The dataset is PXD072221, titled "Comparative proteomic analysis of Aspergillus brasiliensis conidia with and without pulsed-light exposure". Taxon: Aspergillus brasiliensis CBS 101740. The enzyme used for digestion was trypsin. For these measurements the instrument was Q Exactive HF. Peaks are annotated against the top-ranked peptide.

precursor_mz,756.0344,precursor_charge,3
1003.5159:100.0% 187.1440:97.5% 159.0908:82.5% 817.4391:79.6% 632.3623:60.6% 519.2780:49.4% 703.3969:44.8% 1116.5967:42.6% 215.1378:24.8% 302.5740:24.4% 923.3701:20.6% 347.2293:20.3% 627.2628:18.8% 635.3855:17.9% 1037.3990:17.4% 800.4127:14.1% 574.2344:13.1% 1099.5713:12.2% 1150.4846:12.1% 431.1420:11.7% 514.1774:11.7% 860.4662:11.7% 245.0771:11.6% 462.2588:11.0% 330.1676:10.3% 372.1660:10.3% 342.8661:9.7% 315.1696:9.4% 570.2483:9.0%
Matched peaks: [(347.2293, "y3 +SLK"), (462.2588, "y4 +D"), (519.2780, "y5 +G"), (632.3623, "y6 +L"), (703.3969, "y7 +A"), (817.4391, "y8 +N"), (1003.5159, "y9 +W"), (1116.5967, "y10 +L"), (215.1378, "b2 +TI"), (330.1676, "b3 +D"), (574.2344, "b5 +ED"), (923.3701, "b8 +AYD"), (1037.3990, "b9 +N"), (1150.4846, "b10 +I"), (800.4127, "y8-NH3"), (1099.5713, "y10-NH3"), (627.2628, "b6-H2O"), (187.1440, "a2"), (245.0771, "int(DE)"), (372.1660, "int(WNA)"), (431.1420, "int(DEDA)"), (159.0908, "immonium W")]
Leading candidate: TIDEDAYDNILWNALGDSLK 0.99
Elemental formula: C100H152N24O36; Precursor error: +0.6 ppm; Cleavages seen: 13 of 19; Protein match: Nephrocystin 3-like N-terminal domain-containing protein (ASPBRDRAFT_211648, A0A1L9U3L0); Residues: 400-419; Species: Aspergillus brasiliensis